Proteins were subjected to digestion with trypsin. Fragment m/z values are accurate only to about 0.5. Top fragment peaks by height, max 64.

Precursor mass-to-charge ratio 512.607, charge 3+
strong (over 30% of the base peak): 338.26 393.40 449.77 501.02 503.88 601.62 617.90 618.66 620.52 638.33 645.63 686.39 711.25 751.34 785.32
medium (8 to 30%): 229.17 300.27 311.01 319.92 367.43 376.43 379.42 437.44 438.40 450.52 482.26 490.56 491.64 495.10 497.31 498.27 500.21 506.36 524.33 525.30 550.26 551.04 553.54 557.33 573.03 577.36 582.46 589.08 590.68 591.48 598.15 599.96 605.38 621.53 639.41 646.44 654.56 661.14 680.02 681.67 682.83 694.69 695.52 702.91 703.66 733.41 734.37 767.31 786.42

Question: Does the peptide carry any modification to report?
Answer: No, nothing to report.

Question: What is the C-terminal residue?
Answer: Arginine [R].

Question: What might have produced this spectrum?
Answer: IDLSQEVLNSVYR - almost certain, 99%

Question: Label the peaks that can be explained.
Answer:
338.26: y2
437.44: y3
524.33: y4
638.33: y5
751.34: y6
376.43: y6++
490.56: y8++
598.15: y10++
654.56: y11++
229.17: b2
557.33: b5
686.39: b6
785.32: b7
393.40: b7++
449.77: b8++
599.96: b11++
681.67: b12++
506.36: y4-H2O
639.41: y5 isotope
786.42: b7 isotope

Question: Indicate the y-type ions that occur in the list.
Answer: y2, y3, y4, y5, y6, y8, y10 and y11.